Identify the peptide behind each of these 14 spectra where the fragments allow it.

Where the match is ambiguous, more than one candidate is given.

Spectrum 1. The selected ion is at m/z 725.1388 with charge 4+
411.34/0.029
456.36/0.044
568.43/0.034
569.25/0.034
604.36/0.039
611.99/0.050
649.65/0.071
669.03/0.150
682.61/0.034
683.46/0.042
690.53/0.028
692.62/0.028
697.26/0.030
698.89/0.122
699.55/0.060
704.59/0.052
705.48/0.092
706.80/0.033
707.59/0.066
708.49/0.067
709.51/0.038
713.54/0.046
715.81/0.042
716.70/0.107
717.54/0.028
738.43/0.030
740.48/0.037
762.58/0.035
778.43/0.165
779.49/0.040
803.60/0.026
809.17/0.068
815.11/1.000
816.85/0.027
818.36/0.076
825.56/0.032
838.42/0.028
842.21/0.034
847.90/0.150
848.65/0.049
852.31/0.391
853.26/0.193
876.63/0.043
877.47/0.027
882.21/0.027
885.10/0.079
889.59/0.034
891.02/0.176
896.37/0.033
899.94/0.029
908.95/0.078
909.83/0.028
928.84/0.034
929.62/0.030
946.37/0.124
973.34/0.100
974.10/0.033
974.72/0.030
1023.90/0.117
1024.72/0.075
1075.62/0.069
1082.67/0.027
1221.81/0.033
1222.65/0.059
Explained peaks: none
Top candidate: no confident match
Measured neutral mass: 2896.526 Da

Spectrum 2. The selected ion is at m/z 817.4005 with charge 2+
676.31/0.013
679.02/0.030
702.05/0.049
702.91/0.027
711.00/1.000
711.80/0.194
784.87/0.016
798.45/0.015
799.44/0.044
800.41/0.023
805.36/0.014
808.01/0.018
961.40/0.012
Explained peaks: none
Top candidate: none found
Measured neutral mass: 1632.786 Da

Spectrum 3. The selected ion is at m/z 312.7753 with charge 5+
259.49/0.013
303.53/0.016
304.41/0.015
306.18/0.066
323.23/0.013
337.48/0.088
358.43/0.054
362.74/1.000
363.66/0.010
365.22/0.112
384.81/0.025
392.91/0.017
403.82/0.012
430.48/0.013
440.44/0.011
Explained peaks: none
Top candidate: TGPC[Carbamidomethyl]INSELSKILK
Estimated confidence: doubtful
Other possibilities: n/a
Measured neutral mass: 1558.840 Da

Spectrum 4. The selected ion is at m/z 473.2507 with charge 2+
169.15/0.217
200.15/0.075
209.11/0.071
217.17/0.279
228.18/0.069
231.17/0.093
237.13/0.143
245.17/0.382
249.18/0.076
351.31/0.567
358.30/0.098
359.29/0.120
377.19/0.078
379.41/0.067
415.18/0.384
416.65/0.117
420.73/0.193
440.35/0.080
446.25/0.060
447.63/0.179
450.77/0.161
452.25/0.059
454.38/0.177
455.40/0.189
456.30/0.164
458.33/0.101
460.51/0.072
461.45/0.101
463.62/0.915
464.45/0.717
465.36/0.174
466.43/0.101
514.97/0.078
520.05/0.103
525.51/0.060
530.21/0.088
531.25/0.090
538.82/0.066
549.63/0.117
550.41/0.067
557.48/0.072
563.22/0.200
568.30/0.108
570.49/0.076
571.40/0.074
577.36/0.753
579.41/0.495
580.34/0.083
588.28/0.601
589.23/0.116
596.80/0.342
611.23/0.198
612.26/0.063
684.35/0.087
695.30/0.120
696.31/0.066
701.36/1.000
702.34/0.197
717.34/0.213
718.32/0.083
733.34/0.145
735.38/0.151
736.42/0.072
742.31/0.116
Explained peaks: none
Top candidate: not identified
Measured neutral mass: 944.487 Da

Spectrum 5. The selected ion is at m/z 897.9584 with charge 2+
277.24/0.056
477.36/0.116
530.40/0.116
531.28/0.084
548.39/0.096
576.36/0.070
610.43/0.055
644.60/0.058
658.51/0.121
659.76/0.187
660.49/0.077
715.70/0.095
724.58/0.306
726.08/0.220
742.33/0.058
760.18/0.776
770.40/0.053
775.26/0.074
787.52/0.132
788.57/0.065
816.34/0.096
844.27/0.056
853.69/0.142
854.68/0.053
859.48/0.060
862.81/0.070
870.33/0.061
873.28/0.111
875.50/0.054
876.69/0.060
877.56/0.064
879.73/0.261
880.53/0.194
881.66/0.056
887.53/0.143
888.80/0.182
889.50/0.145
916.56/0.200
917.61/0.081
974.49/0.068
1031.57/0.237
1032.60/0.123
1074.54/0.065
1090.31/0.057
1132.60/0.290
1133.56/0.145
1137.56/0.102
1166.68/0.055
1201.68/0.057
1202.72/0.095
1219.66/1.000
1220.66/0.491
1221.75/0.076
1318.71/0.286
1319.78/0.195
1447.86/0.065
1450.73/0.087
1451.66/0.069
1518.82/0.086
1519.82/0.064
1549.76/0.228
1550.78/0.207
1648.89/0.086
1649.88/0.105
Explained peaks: 1219.66 y10, 610.43 y10(2+), 1318.71 y11, 659.76 y11(2+), 1518.82 y13, 760.18 y13(2+), 277.24 b2, 477.36 b4, 576.36 b5, 1648.89 b14, 916.56 y8-H2O, 1201.68 y10-H2O, 1202.72 y10-NH3, 844.27 b7-NH3, 548.39 a5, 888.80 parent-H2O(2+), 917.61 y8-H2O 13C, 1220.66 y10 13C, 1319.78 y11 13C, 1649.88 b14 13C
Top candidate: YIEAVERKVDSTQEK
Estimated confidence: doubtful
Other possibilities: SRTGKEVYNLASGQER, doubtful
The evidence is split between these peptides.
Measured neutral mass: 1793.902 Da

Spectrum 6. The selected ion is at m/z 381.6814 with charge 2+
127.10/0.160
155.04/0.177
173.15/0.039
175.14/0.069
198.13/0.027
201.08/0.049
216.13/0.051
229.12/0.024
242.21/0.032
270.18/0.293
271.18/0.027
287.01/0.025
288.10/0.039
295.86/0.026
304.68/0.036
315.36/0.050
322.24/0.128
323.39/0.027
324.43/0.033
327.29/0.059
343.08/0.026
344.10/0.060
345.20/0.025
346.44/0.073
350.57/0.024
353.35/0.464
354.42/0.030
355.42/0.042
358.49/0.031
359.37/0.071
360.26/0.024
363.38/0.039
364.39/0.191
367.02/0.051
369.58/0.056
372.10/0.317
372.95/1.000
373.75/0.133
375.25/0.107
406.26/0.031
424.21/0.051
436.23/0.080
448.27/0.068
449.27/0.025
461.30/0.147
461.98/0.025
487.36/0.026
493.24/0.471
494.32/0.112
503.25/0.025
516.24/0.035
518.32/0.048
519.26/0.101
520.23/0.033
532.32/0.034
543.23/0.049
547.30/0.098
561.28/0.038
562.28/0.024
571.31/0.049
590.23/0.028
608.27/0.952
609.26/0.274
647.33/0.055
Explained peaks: 175.14 y1, 322.24 y2, 436.23 y3, 493.24 y4, 608.27 y5, 353.35 y6(2+), 155.04 b2, 270.18 b3, 590.23 y5-H2O, 424.21 b5-NH3, 571.31 b6-NH3, 127.10 a2, 242.21 a3, 372.95 parent-H2O(2+), 494.32 y4 13C, 609.26 y5 13C
Top candidate: GPDGNFR
Estimated confidence: fairly confident
Other possibilities: n/a
Modified residues: none
Calculated mass: 761.3457 Da
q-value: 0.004
Measured neutral mass: 761.348 Da

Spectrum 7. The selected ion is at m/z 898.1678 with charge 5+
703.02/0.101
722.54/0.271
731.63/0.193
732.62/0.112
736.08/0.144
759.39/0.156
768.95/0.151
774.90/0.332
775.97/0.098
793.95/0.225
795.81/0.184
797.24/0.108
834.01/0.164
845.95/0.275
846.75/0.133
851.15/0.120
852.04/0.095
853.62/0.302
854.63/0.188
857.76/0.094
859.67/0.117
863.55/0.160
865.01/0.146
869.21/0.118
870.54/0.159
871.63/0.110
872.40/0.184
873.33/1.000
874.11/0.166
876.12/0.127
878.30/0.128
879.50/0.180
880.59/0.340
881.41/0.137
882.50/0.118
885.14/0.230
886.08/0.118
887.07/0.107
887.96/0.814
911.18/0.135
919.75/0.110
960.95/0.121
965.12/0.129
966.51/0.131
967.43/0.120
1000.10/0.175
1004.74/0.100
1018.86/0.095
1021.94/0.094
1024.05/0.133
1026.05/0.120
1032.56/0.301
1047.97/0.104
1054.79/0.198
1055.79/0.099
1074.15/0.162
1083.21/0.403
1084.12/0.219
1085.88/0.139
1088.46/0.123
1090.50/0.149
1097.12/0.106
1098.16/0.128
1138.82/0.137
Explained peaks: none
Top candidate: no reliable match
Measured neutral mass: 4485.803 Da

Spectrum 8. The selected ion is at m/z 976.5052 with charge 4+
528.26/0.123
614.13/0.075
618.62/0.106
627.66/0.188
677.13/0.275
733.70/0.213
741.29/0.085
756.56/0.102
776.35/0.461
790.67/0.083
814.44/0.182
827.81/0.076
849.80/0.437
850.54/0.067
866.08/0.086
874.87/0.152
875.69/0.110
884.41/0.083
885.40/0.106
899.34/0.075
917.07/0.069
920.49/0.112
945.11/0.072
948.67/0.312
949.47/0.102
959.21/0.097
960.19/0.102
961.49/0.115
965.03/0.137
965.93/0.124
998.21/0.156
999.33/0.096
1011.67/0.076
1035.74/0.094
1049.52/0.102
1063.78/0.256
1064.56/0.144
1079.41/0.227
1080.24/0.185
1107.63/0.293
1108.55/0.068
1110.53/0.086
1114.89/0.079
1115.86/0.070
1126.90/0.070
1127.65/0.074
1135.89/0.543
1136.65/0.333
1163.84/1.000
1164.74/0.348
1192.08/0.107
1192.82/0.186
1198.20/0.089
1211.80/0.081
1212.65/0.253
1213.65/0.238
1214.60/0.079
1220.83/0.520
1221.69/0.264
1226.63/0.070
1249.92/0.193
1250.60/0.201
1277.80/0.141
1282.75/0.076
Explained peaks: none
Top candidate: unknown
Measured neutral mass: 3901.992 Da

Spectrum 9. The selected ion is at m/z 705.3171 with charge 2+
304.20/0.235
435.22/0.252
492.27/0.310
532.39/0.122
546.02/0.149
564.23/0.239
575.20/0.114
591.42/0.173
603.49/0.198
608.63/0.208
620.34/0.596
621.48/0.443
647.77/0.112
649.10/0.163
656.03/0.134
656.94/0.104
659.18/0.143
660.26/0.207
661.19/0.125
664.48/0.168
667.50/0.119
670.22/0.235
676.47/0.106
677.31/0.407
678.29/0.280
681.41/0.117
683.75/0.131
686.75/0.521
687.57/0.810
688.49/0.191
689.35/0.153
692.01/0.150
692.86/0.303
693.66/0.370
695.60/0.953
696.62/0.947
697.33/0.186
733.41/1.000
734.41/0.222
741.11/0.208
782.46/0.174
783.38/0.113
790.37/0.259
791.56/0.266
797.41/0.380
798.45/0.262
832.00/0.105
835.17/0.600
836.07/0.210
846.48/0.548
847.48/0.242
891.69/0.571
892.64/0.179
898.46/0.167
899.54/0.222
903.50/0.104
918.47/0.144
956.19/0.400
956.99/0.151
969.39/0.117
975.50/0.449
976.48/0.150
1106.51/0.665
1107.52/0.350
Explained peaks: none
Top candidate: unassigned
Measured neutral mass: 1408.620 Da

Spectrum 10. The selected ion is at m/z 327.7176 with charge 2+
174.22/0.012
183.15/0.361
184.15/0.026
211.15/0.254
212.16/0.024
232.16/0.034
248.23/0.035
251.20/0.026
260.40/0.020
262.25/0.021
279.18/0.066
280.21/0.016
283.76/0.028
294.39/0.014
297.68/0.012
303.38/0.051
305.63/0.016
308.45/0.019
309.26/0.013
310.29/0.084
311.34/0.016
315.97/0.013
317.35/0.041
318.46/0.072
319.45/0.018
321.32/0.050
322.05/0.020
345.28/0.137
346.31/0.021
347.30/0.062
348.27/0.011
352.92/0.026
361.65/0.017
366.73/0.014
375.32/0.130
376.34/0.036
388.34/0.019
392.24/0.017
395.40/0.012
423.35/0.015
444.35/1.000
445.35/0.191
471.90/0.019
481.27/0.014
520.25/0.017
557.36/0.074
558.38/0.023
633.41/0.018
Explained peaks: none
Top candidate: none found
Measured neutral mass: 653.421 Da

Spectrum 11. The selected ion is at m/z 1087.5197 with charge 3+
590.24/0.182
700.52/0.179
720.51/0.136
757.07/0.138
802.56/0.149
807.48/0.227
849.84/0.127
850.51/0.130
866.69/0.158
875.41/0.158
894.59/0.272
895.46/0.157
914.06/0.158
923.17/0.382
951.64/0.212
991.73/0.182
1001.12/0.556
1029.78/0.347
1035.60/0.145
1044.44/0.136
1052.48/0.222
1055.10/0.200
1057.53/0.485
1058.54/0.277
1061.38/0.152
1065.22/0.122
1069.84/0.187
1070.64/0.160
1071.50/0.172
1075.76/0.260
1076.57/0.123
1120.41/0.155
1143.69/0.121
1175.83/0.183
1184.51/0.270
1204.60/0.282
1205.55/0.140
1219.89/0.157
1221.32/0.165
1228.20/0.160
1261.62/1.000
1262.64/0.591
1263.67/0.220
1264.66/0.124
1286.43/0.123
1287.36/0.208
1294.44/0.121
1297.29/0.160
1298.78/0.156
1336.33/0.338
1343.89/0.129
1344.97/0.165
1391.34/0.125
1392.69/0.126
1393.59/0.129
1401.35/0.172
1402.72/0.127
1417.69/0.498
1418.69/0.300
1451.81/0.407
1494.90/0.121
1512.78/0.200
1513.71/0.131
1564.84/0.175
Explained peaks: none
Top candidate: unidentified
Measured neutral mass: 3259.537 Da

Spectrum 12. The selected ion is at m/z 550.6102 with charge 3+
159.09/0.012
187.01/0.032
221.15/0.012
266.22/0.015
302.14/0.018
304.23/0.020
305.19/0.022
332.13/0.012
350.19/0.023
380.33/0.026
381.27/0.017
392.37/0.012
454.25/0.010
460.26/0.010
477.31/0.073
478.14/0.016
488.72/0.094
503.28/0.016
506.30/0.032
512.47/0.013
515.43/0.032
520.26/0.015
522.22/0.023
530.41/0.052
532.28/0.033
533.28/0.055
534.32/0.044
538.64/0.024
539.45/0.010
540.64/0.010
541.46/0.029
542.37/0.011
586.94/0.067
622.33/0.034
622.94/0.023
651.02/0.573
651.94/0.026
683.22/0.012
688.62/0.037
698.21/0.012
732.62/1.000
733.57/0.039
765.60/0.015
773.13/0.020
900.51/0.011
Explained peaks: 477.31 y4, 732.62 y14(2+), 488.72 y14(3+), 478.14 y4 13C
Top candidate: WVSKTDNGVGESKDK
Estimated confidence: tentative
Other possibilities: n/a
Measured neutral mass: 1648.809 Da

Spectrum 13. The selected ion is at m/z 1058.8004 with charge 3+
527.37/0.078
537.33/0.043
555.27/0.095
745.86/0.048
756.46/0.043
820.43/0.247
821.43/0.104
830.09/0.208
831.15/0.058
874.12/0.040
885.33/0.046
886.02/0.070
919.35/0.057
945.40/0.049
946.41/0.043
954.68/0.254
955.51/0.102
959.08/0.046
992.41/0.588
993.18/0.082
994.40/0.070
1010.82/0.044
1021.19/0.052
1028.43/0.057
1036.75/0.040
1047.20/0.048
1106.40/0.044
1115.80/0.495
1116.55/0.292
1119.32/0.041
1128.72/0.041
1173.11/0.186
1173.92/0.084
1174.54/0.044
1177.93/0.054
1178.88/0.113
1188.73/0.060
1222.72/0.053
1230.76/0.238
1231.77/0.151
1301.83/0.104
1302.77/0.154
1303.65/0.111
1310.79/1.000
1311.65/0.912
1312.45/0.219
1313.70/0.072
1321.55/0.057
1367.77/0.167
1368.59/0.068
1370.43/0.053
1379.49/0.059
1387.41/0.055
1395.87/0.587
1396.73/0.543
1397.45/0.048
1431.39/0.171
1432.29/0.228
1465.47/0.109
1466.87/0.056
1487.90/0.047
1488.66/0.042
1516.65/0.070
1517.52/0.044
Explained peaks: none
Top candidate: unassigned
Measured neutral mass: 3173.379 Da

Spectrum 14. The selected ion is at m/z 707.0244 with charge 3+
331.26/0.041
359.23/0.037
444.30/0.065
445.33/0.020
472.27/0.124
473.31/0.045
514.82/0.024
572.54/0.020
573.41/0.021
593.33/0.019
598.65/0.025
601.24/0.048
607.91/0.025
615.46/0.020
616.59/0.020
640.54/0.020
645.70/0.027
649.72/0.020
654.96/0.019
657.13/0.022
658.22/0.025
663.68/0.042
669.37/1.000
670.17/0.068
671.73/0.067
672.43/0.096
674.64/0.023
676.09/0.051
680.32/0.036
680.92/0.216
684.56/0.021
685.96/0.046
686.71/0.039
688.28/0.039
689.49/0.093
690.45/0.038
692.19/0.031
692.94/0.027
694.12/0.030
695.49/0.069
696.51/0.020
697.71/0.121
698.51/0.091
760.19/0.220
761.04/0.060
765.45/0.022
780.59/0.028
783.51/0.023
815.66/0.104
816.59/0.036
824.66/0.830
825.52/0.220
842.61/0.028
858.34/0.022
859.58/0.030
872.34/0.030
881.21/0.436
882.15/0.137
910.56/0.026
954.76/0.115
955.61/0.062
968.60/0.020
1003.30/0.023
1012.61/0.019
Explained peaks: none
Top candidate: no peptide assigned
Measured neutral mass: 2118.051 Da

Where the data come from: The sample was prepared from Magallana gigas. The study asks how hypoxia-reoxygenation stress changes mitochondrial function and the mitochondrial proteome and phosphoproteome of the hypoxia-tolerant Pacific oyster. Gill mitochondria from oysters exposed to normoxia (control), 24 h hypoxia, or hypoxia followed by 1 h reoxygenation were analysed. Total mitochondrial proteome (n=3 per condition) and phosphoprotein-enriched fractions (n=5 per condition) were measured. Protein digestion was performed with trypsin. Fragments were measured at unit resolution, so match them within 0.5 m/z.